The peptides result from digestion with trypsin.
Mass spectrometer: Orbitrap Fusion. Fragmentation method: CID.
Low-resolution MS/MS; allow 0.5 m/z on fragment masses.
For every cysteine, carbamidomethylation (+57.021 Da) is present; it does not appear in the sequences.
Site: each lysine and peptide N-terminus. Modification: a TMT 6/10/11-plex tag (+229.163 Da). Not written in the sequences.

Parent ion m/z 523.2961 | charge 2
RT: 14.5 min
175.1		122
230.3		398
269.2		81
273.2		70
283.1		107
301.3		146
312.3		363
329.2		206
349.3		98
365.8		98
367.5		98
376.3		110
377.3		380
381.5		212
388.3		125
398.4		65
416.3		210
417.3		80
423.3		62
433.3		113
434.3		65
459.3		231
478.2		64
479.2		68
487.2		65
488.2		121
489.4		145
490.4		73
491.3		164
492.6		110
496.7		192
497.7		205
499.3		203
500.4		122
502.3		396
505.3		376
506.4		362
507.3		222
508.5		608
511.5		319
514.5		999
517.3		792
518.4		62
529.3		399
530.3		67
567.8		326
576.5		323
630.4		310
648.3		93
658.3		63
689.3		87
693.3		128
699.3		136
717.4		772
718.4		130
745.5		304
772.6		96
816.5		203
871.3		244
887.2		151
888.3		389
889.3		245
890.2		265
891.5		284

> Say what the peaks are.
y1 175.1, y3 329.2, y4 416.3, y5 529.3, y6 658.3, y7 745.5, b1 301.3, b2 388.3, b3 517.3, b4 630.4, b5 717.4, b7 871.3, y4-H2O 398.4, b3-H2O 499.3, b5-H2O 699.3, a1 273.2, a3 489.4, p-H2O++ 514.5, y4 M+1 417.3, b3 M+1 518.4, y5 M+1 530.3, b5 M+1 718.4

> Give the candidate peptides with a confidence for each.
  ASELSPGR | 99%

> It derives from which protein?
FAD synthase (FLAD1, Q8NFF5), residues 102 to 109.

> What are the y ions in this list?
y1, y3, y4, y5, y6 and y7.

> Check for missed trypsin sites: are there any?
Missed sites: 0.

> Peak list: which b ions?
b1, b2, b3, b4, b5 and b7.